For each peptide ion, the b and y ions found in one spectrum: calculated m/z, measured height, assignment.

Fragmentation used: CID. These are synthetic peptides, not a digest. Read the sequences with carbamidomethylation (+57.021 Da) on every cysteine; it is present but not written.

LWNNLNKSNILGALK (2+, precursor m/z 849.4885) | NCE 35
260.197=7 y2, 300.171=10 b2, 331.234=4 y3, 388.255=33 y4, 408.253=1 y8++, 414.214=8 b3,
442.243=2 b7++, 472.300=2 y9++, 501.340=37 y5, 528.257=13 b4, 529.322=4 y10++, 542.780=3 b9++,
585.864=7 y11++, 599.322=7 b10++, 614.424=17 y6, 641.341=28 b5, 642.885=19 y12++, 684.375=14 b12++,
699.907=100 y13++, 719.894=23 b13++, 728.466=20 y7, 755.383=13 b6, 776.436=20 b14++, 792.946=55 y14++,
815.499=82 y8, 883.478=10 b7, 943.594=36 y9, 970.510=11 b8, 1057.636=89 y10, 1084.553=14 b9,
1170.720=30 y11, 1197.637=26 b10, 1284.763=20 y12, 1310.722=19 b11, 1367.743=5 b12, 1398.806=21 y13,
1438.780=24 b13, 1551.864=15 b14, 1584.886=1 y14

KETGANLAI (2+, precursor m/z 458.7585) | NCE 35
132.102=5 y1, 203.139=12 y2, 244.129=1 b5++, 258.145=1 b2, 301.151=1 b6++, 316.223=3 y3,
357.693=23 b7++, 359.193=3 b3, 393.211=100 b8++, 416.214=1 b4, 430.266=7 y4, 487.251=9 b5,
501.303=1 y5, 558.325=2 y6, 601.294=6 b6, 659.372=3 y7, 714.378=33 b7, 785.415=84 b8

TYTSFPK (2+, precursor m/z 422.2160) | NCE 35
147.113=1 y1, 244.166=2 y2, 265.118=33 b2, 290.160=1 y5++, 366.166=3 b3, 371.692=1 y6++,
391.234=3 y3, 453.198=1 b4, 478.266=7 y4, 579.314=100 y5, 600.266=1 b5, 697.319=1 b6,
742.377=2 y6

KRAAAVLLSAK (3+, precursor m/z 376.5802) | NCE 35
143.105=5 b2++, 147.113=13 y1, 153.095=1 y3++, 178.624=1 b3++, 209.637=9 y4++, 214.142=2 b4++,
218.150=4 y2, 249.661=9 b5++, 266.179=36 y5++, 285.203=45 b2, 299.195=48 b6++, 305.182=50 y3,
315.713=13 y6++, 351.231=2 y7++, 355.737=33 b7++, 412.279=6 b8++, 418.266=100 y4, 422.269=3 y9++,
427.278=9 b4, 455.795=4 b9++, 491.314=25 b10++, 498.315=11 b5, 500.319=90 y10++, 531.350=82 y5,
597.383=14 b6, 630.419=9 y6, 701.456=1 y7, 710.467=5 b7, 772.493=1 y8, 823.551=1 b8

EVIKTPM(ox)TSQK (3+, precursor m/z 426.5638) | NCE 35
138.089=1 y2++, 147.113=1 y1, 229.118=1 b2, 232.129=1 y4++, 275.171=1 y2, 286.176=1 b5++,
342.202=1 b3, 354.173=4 y6++, 362.203=2 y3, 404.697=15 y7++, 408.220=22 b7++, 458.744=1 b8++,
463.251=6 y4, 468.745=100 y8++, 470.297=1 b4, 502.260=1 b9++, 525.287=32 y9++, 571.345=1 b5,
574.821=4 y10++, 610.286=1 y5, 668.398=1 b6, 707.339=1 y6, 808.387=1 y7

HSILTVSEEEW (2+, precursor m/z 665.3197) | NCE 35
205.097=29 y1, 225.098=2 b2, 326.195=1 b6++, 334.140=12 y2, 338.182=5 b3, 434.232=2 b8++,
451.266=25 b4, 463.182=10 y3, 498.753=9 b9++, 552.314=18 b5, 563.275=34 b10++, 592.225=13 y4,
651.382=93 b6, 679.257=53 y5, 738.414=17 b7, 778.325=12 y6, 867.457=27 b8, 879.373=19 y7,
992.457=3 y8, 996.500=37 b9, 1105.541=1 y9, 1125.542=100 b10, 1192.573=1 y10

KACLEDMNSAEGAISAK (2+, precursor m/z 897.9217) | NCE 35
305.182=29 y3, 360.170=6 b3, 417.222=1 y9++, 418.266=18 y4, 473.254=7 b4, 474.243=4 y10++,
481.707=1 b8++, 489.303=5 y5, 525.223=3 b9++, 546.325=41 y6, 560.742=2 b10++, 597.277=1 y12++,
602.297=28 b5, 625.263=2 b11++, 653.774=12 b12++, 675.367=23 y7, 689.292=18 b13++, 717.324=60 b6,
718.340=19 y14++, 745.834=6 b14++, 746.404=20 y8, 789.350=8 b15++, 824.869=7 b16++, 833.436=51 y9,
848.364=18 b7, 947.479=43 y10, 962.407=14 b8, 1049.439=8 b9, 1078.520=100 y11, 1120.476=17 b10,
1193.547=69 y12, 1249.519=35 b11, 1306.540=7 b12, 1322.589=50 y13, 1377.577=30 b13, 1435.673=19 y14,
1490.661=39 b14, 1577.693=8 b15, 1595.704=10 y15, 1648.731=11 b16, 1666.741=20 y16

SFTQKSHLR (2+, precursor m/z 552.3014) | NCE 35
175.119=12 y1, 235.108=14 b2, 288.203=11 y2, 296.658=1 b5++, 320.698=3 y5++, 336.155=9 b3,
340.174=3 b6++, 384.727=3 y6++, 408.704=8 b7++, 425.262=25 y3, 435.251=100 y7++, 464.214=7 b4,
465.246=3 b8++, 508.785=20 y8++, 512.294=96 y4, 592.309=6 b5, 640.389=53 y5, 679.341=11 b6,
768.448=34 y6, 816.400=9 b7, 869.495=34 y7, 929.484=16 b8, 1016.564=1 y8

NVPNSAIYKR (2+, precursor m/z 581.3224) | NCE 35
175.119=1 y1, 214.119=2 b2, 303.214=1 y2, 311.171=1 b3, 369.219=1 y6++, 425.214=1 b4,
426.240=1 y7++, 466.277=6 y3, 474.767=100 y8++, 494.267=1 b9++, 512.246=1 b5, 524.301=2 y9++,
650.398=1 y5, 696.367=1 b7, 737.430=1 y6, 851.473=1 y7, 859.431=1 b8, 948.526=24 y8,
987.526=1 b9

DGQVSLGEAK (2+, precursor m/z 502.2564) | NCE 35
147.113=2 y1, 173.056=4 b2, 218.150=13 y2, 259.153=1 y5++, 301.114=36 b3, 347.193=6 y3,
352.203=1 y7++, 400.183=41 b4, 404.214=34 y4, 416.232=16 y8++, 444.743=9 y9++, 487.215=13 b5,
517.298=16 y5, 600.299=11 b6, 604.330=100 y6, 657.320=6 b7, 703.398=66 y7, 786.363=17 b8,
831.457=3 y8, 857.400=10 b9, 888.479=1 y9

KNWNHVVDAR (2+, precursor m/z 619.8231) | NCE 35
175.119=1 y1, 243.145=1 b2, 246.156=87 y2, 280.164=1 y5++, 340.667=1 b5++, 348.693=1 y6++,
361.183=4 y3, 390.201=1 b6++, 405.714=1 y7++, 429.224=1 b3, 439.735=1 b7++, 460.251=6 y4,
497.249=1 b8++, 498.754=3 y8++, 532.767=1 b9++, 543.267=3 b4, 555.776=63 y9++, 559.320=8 y5,
680.326=4 b5, 696.379=12 y6, 779.395=7 b6, 810.422=11 y7, 878.463=5 b7, 993.490=100 b8,
996.501=16 y8, 1064.527=2 b9, 1110.544=6 y9

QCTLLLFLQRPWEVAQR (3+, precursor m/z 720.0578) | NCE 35
237.145=1 y4++, 289.096=3 b2, 303.178=2 y2, 374.215=7 y3, 390.144=4 b3, 443.233=4 y7++,
473.283=15 y4, 503.228=5 b4, 521.283=29 y8++, 585.312=54 y9++, 602.326=5 y5, 616.312=7 b5,
637.358=9 b10++, 641.854=34 y10++, 715.389=31 y11++, 729.396=1 b6, 771.931=100 y12++, 788.405=4 y6,
828.473=58 y13++, 876.465=4 b7, 885.015=13 y14++, 885.458=47 y7, 892.979=4 b14++, 928.498=4 b15++,
935.539=55 y15++, 989.549=3 b8, 992.527=2 b16++, 1015.554=7 y16++, 1041.559=3 y8, 1117.607=1 b9,
1169.617=1 y9, 1273.708=1 b10, 1282.702=1 y10, 1655.938=1 y13

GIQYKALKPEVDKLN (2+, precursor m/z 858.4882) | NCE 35
246.145=1 y2, 299.171=8 b3, 374.240=7 y3, 387.729=1 b7++, 462.235=8 b4, 489.267=4 y4,
500.303=1 b9++, 528.308=1 y9++, 564.824=1 b10++, 588.335=4 y5, 590.330=5 b5, 614.358=1 b11++,
627.874=3 y11++, 661.367=19 b6, 671.872=11 b12++, 709.406=11 y12++, 717.378=2 y6, 735.919=29 b13++,
773.435=5 y13++, 774.451=49 b7, 792.461=100 b14++, 814.430=55 y7, 829.977=2 y14++, 902.546=23 b8,
942.525=20 y8, 999.599=1 b9, 1055.609=12 y9, 1126.647=22 y10, 1128.641=6 b10, 1227.710=9 b11,
1254.742=6 y11, 1342.737=17 b12, 1417.805=4 y12, 1470.832=1 b13, 1545.864=1 y13, 1583.916=1 b14